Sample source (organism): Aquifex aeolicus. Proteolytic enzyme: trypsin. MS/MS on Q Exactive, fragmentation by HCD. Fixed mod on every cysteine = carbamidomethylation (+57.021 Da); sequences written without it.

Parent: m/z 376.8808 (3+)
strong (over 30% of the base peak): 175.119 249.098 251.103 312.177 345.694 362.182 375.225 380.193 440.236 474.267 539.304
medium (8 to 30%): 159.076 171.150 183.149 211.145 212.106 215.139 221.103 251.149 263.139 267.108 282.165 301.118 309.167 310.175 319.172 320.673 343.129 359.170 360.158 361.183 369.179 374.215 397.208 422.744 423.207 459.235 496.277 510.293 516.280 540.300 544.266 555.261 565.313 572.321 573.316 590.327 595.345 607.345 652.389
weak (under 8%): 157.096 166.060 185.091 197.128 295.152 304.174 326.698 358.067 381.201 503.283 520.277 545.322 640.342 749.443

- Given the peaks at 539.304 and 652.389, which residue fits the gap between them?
  Gap 113.085: leucine or isoleucine (L/I), residue mass 113.084.

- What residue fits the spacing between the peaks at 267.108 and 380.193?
  Peak-to-peak difference 113.085; matches leucine or isoleucine (L/I), residue mass 113.084.

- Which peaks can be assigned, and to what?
  175.119 -> y_1 +R | 312.177 -> y_2 +H | 440.236 -> y_3 +Q | 539.304 -> y_4 +V | 652.389 -> y_5 +L | 326.698 -> y_5^2 | 749.443 -> y_6 +P | 375.225 -> y_6^2 | 267.108 -> b_2 +EH | 380.193 -> b_3 +L | 590.327 -> b_5 +PL | 295.152 -> y_2-NH3 | 423.207 -> y_3-NH3 | 212.106 -> y_3-NH3^2 | 249.098 -> b_2-H2O | 362.182 -> b_3-H2O | 459.235 -> b_4-H2O | 572.321 -> b_5-H2O

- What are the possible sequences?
  EHLPLVQHR 99%